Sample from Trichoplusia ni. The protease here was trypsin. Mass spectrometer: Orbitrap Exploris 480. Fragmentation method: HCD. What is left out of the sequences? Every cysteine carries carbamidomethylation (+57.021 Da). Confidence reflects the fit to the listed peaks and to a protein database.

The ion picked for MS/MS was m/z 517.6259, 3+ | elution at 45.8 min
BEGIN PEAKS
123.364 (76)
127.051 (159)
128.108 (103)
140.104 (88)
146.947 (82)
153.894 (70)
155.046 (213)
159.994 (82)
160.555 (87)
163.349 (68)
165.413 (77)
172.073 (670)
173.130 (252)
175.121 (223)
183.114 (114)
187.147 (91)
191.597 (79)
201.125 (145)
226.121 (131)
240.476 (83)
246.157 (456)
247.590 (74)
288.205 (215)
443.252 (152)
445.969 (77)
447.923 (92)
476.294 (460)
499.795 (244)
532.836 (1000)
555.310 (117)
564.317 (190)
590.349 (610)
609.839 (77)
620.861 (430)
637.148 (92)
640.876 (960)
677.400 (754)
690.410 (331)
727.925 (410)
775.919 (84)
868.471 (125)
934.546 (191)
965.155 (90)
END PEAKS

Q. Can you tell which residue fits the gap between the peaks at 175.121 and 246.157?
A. With a residue mass of 71.037, alanine (A) matches the gap of 71.036.

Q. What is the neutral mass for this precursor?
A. Subtract 1.00728 from the m/z and multiply the result by 3: 1549.856 Da.

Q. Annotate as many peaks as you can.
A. {"y9 2+": 532.84, "y11 2+": 640.88, "b2": 172.07, "y10 2+": 590.35, "y8 2+": 476.29, "y2": 246.16, "y12 2+": 690.41, "VT-CO internal": 173.13, "y1": 175.12, "b2-NH3": 155.05, "y8-NH3": 934.55, "VT internal": 201.13, "VT-H2O internal": 183.11}

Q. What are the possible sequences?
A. GNVTDIPLRLPEAR
Match confidence: 0.99

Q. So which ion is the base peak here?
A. m/z 532.836 is due to y9 2+, that is, the last 9 residues (IPLRLPEAR), charge 2+.